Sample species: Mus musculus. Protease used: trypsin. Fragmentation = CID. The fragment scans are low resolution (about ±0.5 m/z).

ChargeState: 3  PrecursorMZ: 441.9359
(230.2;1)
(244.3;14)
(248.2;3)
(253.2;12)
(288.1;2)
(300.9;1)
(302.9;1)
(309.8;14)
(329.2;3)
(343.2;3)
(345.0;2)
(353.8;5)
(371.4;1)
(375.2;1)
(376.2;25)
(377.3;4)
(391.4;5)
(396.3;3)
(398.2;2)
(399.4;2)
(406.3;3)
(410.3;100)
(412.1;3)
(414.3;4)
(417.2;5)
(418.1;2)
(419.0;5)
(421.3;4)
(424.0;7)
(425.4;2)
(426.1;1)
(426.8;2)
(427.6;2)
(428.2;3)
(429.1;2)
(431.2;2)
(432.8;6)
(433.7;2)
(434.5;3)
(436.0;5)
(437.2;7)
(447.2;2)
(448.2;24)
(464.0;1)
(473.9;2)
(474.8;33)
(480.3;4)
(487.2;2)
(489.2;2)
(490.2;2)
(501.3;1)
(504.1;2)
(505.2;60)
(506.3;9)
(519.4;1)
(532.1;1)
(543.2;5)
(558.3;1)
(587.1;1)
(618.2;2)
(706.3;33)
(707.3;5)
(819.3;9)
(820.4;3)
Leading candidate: [TMT6plex]-ALEYIEK[TMT6plex] 70%; [TMT6plex]-FEVTLEK[TMT6plex] 10%; something else 20%
Measured neutral mass: 1322.786 Da
Fragment assignments, taking the likeliest candidate:
(230.2;1) ?
(244.3;14) ?
(248.2;3) ?
(253.2;12) y2 2+
(288.1;2) ?
(300.9;1) ?
(302.9;1) ?
(309.8;14) y3 2+
(329.2;3) ?
(343.2;3) ?
(345.0;2) ?
(353.8;5) ?
(371.4;1) ?
(375.2;1) ?
(376.2;25) y1
(377.3;4) y1 13C
(391.4;5) ?
(396.3;3) b2-H2O
(398.2;2) ?
(399.4;2) ?
(406.3;3) ?
(410.3;100) b5 2+
(412.1;3) ?
(414.3;4) b2
(417.2;5) ?
(418.1;2) ?
(419.0;5) ?
(421.3;4) ?
(424.0;7) ?
(425.4;2) ?
(426.1;1) ?
(426.8;2) ?
(427.6;2) ?
(428.2;3) ?
(429.1;2) ?
(431.2;2) ?
(432.8;6) ?
(433.7;2) ?
(434.5;3) ?
(436.0;5) ?
(437.2;7) ?
(447.2;2) ?
(448.2;24) ?
(464.0;1) ?
(473.9;2) ?
(474.8;33) b6 2+
(480.3;4) ?
(487.2;2) ?
(489.2;2) ?
(490.2;2) ?
(501.3;1) ?
(504.1;2) ?
(505.2;60) y2
(506.3;9) y2 13C
(519.4;1) ?
(532.1;1) ?
(543.2;5) b3
(558.3;1) ?
(587.1;1) ?
(618.2;2) ?
(706.3;33) b4
(707.3;5) b4 13C
(819.3;9) b5
(820.4;3) b5 13C